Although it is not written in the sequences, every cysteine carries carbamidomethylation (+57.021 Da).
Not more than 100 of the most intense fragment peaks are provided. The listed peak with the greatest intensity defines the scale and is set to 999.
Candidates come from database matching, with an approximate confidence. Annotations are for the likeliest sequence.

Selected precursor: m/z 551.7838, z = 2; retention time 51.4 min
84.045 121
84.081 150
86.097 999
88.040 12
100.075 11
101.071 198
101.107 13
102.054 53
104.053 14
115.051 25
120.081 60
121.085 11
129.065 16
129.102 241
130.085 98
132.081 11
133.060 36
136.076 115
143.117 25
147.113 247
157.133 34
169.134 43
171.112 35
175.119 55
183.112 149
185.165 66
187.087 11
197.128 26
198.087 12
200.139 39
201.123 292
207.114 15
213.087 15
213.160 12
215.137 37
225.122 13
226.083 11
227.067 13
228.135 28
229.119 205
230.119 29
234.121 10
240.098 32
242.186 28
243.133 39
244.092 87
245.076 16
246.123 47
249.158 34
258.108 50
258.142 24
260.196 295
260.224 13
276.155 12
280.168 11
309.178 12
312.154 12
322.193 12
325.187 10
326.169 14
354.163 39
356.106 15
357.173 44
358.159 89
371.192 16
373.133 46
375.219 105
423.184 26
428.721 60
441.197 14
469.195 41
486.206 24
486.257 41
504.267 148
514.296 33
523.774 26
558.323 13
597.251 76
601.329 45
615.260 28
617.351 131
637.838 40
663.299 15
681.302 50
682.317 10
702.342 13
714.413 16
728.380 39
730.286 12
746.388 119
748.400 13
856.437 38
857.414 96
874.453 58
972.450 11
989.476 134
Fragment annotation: 147.113 (y1+ +K) | 260.196 (y2+ +L) | 375.219 (y3+ +D) | 504.267 (y4+ +E) | 617.351 (y5+ +I) | 309.178 (y5++) | 746.388 (y6+ +E) | 874.453 (y7+ +Q) | 989.476 (y8+ +D) | 229.119 (b2+ +LD) | 357.173 (b3+ +Q) | 129.102 (y1-H2O+) | 130.085 (y1-NH3+) | 242.186 (y2-H2O+) | 486.257 (y4-H2O+) | 728.380 (y6-H2O+) | 856.437 (y7-H2O+) | 857.414 (y7-NH3+) | 428.721 (y7-H2O++) | 972.450 (y8-NH3+) | 469.195 (b4-NH3+) | 201.123 (a2+) | 215.137 (int(EI-CO)) | 225.122 (int(EI-H2O)) | 227.067 (int(ED-H2O)) | 240.098 (int(QE-H2O)) | 243.133 (int(EI)) | 244.092 (int(DQ)) | 245.076 (int(ED)) | 258.108 (int(QE)) | 358.159 (int(IED)) | 371.192 (int(QEI)) | 373.133 (int(DQE)) | 84.045 (Imm-E-H2O) | 84.081 (Imm-K-NH3) | 86.097 (Imm-L/I) | 88.040 (Imm-D) | 101.071 (Imm-Q) | 101.107 (Imm-K) | 102.054 (Imm-E)
Best hit: LDQEIEDLK
Confidence in the match: 99%
Close rivals: none in contention
Modifications: none; Precursor mass error: -2.1 ppm; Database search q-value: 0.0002; Source protein: Protein CAJ1 (CAJ1, P39101); Precursor neutral mass: 1101.553 Da

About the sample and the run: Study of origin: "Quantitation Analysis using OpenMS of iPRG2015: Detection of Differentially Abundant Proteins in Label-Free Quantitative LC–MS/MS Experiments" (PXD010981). The sample was obtained from Saccharomyces cerevisiae. Recorded for this sample: strain: S288c (ATCC 204508); material: tryptic digest of whole cells with spiked-in protein digests; spike-in mixture: sample 1. Digestion enzyme: trypsin. Acquisition: HCD on Q Exactive.